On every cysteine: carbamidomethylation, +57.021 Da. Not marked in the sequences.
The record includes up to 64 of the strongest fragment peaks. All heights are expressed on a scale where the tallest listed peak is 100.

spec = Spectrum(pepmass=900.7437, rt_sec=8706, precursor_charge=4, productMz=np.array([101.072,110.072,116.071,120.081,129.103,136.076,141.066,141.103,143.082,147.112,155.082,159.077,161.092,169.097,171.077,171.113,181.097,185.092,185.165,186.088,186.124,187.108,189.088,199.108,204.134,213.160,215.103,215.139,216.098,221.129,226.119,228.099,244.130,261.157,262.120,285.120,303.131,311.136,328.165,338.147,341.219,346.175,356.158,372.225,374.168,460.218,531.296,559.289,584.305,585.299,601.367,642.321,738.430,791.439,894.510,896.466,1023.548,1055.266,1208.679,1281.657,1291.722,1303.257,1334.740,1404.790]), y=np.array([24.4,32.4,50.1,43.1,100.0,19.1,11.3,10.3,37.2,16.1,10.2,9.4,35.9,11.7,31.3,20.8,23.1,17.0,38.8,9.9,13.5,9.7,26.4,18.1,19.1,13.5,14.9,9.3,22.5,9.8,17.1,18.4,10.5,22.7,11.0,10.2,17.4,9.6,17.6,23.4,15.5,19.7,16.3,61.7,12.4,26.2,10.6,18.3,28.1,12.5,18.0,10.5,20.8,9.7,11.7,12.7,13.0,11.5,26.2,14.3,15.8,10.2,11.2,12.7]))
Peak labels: imm(H) (110.07) | imm(F) (120.08) | y1-H2O+ (129.10) | y1+ (147.11) | a2+ (161.09) | b2-H2O+ (171.08) | internal GGA (186.09) | b2+ (189.09) | internal TGG (216.10) | internal GAP (226.12) | b3-H2O+ (228.10) | y2-NH3+ (244.13) | y2+ (261.16) | b4-H2O+ (285.12) | b4+ (303.13) | internal LIN (341.22) | a5+ (346.18) | b5-H2O+ (356.16) | b5+ (374.17) | internal PTFN (460.22) | internal PTFNV (559.29) | y6+ (601.37) | y7+ (738.43) | y15++ (791.44) | y9+ (894.51) | y10+ (1023.55) | y12+ (1208.68) | y13-CH4SO+ (1291.72) | y25++ (1334.74) | y14-CH4SO+ (1404.79)
Rank 1: STGGAPTFNVTVTKTDKTLVLLM[Oxidation]GKEGVHGGLINK
Conf.: 0.90
Modifications: oxidation on M23
Elemental formula: C158H267N43O50S
Theoretical neutral mass: 3598.9393 Da
Intensity explained: 51%
Cleavages seen: 12 of 34
Protein: Profilin-1 (PFN1, P07737)
Protein positions: 92-126
Species: Homo sapiens
Order taken from the database: S1-T2, P6-V10, T11-V20, L21-M23, G24-K25, G27-V28, G30-I33

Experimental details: Species: Homo sapiens. Sample details: material: peripheral blood mononuclear cells; treatment: untreated control; extract: cytoplasmic proteins; method: LC-MS/MS, Q Exactive. Digested with trypsin. The peptide ions were fragmented by HCD.